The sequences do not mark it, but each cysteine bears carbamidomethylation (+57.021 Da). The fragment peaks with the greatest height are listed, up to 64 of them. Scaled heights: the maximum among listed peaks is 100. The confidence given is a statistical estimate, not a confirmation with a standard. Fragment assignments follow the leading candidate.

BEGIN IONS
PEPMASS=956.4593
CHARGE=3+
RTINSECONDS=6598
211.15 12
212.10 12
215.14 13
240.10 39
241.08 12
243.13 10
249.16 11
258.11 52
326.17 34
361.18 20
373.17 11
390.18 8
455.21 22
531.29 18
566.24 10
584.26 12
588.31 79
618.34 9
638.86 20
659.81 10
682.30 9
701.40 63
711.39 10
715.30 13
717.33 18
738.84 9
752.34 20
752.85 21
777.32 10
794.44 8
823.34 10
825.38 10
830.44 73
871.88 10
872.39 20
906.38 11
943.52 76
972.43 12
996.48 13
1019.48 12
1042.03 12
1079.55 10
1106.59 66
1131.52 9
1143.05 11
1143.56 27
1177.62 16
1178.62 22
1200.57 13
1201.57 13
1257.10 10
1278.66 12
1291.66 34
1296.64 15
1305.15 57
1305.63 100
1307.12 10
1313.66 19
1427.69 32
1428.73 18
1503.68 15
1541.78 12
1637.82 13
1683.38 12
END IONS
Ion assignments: y3 +GER 361.18, y5 +GL 531.29, y6 +G 588.31, y7 +L 701.40, y8 +E 830.44, y9 +L 943.52, y10 +Y 1106.59, y11 +A 1177.62, y12 +N 1291.66, y20++ 1143.05, y22++ +LD 1257.10, y23++ +P 1305.63, b2 +EQ 258.11, b2-H2O 240.10, b2-NH3 241.08, b5-NH3 566.24, b7-H2O 823.34, b19-H2O++ 1131.52, internal-PL 211.15, internal-LE-CO 215.14, internal-LE 243.13, internal-PLD 326.17, internal-PLDE 455.21, internal-PLDEE 584.26, internal-PLDEEM 715.30, y20++ 13C 1143.56, y11 13C 1178.62
Match: EQPLDEEMKEAFQ[+0.9840]NAYLELGGLGER
How sure: 80%
Other contenders: EQPLDEEMKEAFQN[+0.9840]AYLELGGLGER, 5%
From protein: Sodium/potassium-transporting ATPase subunit alpha-3 (Atp1a3, Q6PIC6)
Position in protein: 517-541
Organism: Mus musculus
Neutral mass: 2866.356 Da

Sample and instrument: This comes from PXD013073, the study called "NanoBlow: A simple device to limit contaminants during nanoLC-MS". Organism(s): Mus musculus. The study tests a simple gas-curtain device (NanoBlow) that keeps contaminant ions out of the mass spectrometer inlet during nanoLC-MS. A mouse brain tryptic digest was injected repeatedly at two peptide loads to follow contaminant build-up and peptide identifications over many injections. Sample details: material: brain tryptic digest; dose: 100 ng peptide injected. Enzyme used for proteolysis: trypsin. These are HCD spectra acquired on Q Exactive.